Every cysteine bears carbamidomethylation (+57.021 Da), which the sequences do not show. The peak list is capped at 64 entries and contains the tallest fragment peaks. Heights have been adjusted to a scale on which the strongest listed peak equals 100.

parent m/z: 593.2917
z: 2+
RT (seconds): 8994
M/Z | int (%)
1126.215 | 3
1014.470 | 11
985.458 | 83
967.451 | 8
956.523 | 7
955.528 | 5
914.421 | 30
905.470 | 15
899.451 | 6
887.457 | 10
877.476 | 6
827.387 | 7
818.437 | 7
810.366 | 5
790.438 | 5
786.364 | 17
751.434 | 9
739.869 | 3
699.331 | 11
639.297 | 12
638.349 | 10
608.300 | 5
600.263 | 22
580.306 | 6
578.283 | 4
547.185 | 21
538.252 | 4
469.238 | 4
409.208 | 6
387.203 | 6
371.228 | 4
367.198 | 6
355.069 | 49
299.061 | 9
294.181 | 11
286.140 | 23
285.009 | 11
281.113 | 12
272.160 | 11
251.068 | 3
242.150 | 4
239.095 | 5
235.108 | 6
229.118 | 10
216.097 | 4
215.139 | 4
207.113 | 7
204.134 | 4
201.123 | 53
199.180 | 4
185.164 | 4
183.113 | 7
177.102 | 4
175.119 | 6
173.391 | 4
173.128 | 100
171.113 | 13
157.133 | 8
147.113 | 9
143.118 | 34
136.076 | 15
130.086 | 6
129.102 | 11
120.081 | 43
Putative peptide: unassigned
Precursor neutral mass: 1184.569 Da

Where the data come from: Fecal microbes isolated by differential centrifugation; triflic acid protein extraction, reduction, alkylation, trypsin digestion (or FP-probe streptavidin enrichment); C18 desalting; 4 h nano C18 gradient; Orbitrap Fusion DDA, MS1 120K, MS2 30K. Sample details: organism: human gut microbiota; material: fecal microbes (stool). enzyme=trypsin. The measurements used Orbitrap Fusion as the mass spectrometer and HCD for fragmentation.